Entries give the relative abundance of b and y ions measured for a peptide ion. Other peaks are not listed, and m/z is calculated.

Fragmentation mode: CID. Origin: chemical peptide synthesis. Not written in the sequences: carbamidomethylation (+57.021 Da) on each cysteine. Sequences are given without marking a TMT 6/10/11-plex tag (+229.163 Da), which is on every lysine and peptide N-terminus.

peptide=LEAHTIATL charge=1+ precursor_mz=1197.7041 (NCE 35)
343.254 1 = b1
472.297 17 = b2
543.334 19 = b3
655.377 4 = y6
680.393 35 = b4
726.414 3 = y7
781.441 49 = b5
855.457 4 = y8
894.525 75 = b6
965.562 100 = b7
1066.609 42 = b8

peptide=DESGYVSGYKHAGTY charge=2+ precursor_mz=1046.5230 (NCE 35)
345.197 25 = b1
474.240 13 = b2
548.246 7 = y5
561.272 7 = b3
563.298 2 = y8^2
606.814 3 = y9^2
618.293 9 = b4
656.348 4 = y10^2
737.880 4 = y11^2
766.391 3 = y12^2
772.904 24 = b10^2
781.357 35 = b5
809.907 8 = y13^2
841.433 76 = b11^2
874.428 23 = y14^2
876.951 49 = b12^2
880.425 27 = b6
905.504 46 = y6
955.986 100 = b14^2
967.457 37 = b7
1024.479 48 = b8
1068.568 6 = y7
1125.589 16 = y8
1187.542 12 = b9
1212.621 27 = y9
1311.689 11 = y10
1474.753 2 = y11
1531.774 6 = y12
1544.800 11 = b10
1618.806 8 = y13
1681.859 1 = b11
1747.849 7 = y14

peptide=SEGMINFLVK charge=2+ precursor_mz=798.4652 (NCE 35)
317.202 13 = b1
376.276 96 = y1
446.245 43 = b2
475.344 62 = y2
503.266 26 = b3
588.428 49 = y3
634.307 82 = b4
735.497 46 = y4
747.391 69 = b5
849.540 94 = y5
861.434 74 = b6
962.624 52 = y6
1008.502 75 = b7
1093.664 24 = y7
1121.586 100 = b8
1150.686 73 = y8
1220.655 92 = b9
1279.728 22 = y9

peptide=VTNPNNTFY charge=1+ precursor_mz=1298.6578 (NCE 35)
430.286 11 = b2
544.329 62 = b3
641.382 10 = b4
658.283 3 = y5
755.336 47 = y6
869.379 58 = y7
970.516 73 = b7
1117.584 100 = b8